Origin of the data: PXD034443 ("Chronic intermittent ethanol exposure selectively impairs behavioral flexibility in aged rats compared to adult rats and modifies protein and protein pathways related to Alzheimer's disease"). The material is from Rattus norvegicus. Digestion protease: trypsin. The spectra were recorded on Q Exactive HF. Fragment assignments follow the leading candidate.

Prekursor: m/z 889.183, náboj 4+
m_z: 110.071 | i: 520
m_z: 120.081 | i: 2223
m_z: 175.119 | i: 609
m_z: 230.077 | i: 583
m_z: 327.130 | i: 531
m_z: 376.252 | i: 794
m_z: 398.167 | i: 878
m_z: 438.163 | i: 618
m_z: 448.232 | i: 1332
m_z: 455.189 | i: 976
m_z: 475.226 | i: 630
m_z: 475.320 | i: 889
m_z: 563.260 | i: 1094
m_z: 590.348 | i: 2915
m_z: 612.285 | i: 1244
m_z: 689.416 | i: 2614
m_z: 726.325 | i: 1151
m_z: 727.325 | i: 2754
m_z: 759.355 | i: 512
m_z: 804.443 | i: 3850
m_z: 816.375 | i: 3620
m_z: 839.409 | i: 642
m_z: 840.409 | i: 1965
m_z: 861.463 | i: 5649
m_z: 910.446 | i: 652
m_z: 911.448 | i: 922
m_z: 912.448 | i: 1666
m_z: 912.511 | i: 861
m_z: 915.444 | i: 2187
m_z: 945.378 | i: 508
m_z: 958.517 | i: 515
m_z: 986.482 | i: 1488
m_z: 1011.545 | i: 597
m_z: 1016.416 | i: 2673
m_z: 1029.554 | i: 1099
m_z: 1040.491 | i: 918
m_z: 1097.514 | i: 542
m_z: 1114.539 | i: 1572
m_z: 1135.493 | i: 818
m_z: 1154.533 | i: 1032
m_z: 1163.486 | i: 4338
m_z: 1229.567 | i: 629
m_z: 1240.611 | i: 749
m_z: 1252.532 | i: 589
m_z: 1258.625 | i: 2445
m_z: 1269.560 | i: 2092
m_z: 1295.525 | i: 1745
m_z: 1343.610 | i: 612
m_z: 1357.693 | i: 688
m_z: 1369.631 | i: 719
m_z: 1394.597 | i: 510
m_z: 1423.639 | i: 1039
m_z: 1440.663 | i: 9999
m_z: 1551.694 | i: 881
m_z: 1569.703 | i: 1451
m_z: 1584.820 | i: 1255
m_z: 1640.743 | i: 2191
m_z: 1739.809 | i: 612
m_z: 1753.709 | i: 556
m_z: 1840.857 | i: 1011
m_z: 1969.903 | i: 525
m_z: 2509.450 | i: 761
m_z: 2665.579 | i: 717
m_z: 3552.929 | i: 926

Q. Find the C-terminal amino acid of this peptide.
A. R = arginine.

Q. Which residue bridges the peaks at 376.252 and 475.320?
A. The distance between the peaks is 99.068, which fits the residue mass of valine (V), 99.068.

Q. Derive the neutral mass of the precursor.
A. 3552.703 Da. Working: subtract the proton mass 1.00728 from the m/z, then multiply by 4.

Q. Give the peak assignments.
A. y1 (175.119), y4 (475.226), y5 (612.285), y6 (759.355), y7 (816.375), y8 (915.444), y9 (986.482), y10 (1114.539), y11 (1229.567), y12 (1343.610), y13 (1440.663), y14 (1569.703), y15 (1640.743), y16 (1739.809), y17 (1840.857), y18 (1969.903), b1 (376.252), b2 (475.320), b3 (590.348), b4 (689.416), b5 (804.443), b6 (861.463), b7 (958.517), b8 (1029.554), b10 (1258.625), b11 (1357.693), b13 (1584.820), y10-17 (1097.514), y13-17 (1423.639), y14-18 (1551.694), b8-18 (1011.545), b10-18 (1240.611), internal-ND (230.077), internal-PND (327.130), internal-PAND (398.167), internal-PNDQ (455.189), imm. H (110.071), imm. F (120.081)

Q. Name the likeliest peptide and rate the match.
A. [TMTpro]-AVDVDGPANDVNLETVAEPNDQAVGFHENGR [99%]

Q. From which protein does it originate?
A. non-specific serine/threonine protein kinase (Slk, A6JHQ8), residues 393 to 423.

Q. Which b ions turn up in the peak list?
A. b1, b2, b3, b4, b5, b6, b7, b8, b10, b11 and b13.